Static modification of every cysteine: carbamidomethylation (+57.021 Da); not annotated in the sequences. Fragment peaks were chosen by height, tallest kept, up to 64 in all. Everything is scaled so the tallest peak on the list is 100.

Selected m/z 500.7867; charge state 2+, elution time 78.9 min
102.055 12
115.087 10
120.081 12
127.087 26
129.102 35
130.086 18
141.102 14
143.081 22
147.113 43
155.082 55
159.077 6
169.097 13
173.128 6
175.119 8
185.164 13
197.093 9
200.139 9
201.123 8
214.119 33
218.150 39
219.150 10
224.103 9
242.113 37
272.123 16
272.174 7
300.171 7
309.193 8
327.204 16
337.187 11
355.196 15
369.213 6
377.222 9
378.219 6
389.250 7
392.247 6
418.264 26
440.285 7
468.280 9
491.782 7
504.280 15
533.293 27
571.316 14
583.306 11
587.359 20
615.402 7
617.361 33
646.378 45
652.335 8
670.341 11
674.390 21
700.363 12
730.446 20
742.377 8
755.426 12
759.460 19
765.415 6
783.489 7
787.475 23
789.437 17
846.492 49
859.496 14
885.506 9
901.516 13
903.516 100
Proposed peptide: PGSLLDSIAK
Assignment confidence: 90%
Alternative assignments: -
Elemental formula: C44H77N11O15 | Calculated monoisotopic mass: 999.5601 Da | Share of listed intensity explained: 59% | Neutral mass: 999.559 Da | Order not shown by the fragments: none
Labelled peaks: a(2) 127.087 | y(1)-H2O 129.102 | y(1)-NH3 130.086 | y(1) 147.113 | b(2) 155.082 | y(2)-H2O 200.139 | y(2)-NH3 201.123 | a(3) 214.119 | y(2) 218.150 | b(3)-H2O 224.103 | b(3) 242.113 | b(4)-H2O 337.187 | b(4) 355.196 | y(4) 418.264 | a(5) 440.285 | b(5) 468.280 | parent-H2O^2 491.782 | y(5) 533.293 | b(6) 583.306 | y(6) 646.378 | b(7)-H2O 652.335 | b(7) 670.341 | y(7) 759.460 | b(8)-H2O 765.415 | y(8) 846.492 | y(9)-H2O 885.506 | y(9) 903.516
Apparently also in the isolation window: VNLSPIMVK (2+, m/z 500.80): b(3) 327.204 | y(3) 377.222 | y(5) 587.359 | y(6) 674.390 | y(7) 787.475 | y(8) 901.516

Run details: A ground-truth metaproteomics dataset built to benchmark statistical methods for differential protein abundance. Six microbes were grown in biological quadruplicate under one or two conditions (temperature, light, medium, or closely related strains) and their peptides were mixed at defined ratios into three background matrices (mouse feces, sterile corn root, gnotobiotic mouse feces), giving 13 mixes of different complexity in quadruplicate; pure cultures were also measured. The proteins had been digested by trypsin. Data were collected with HCD fragmentation on Orbitrap Exploris 480.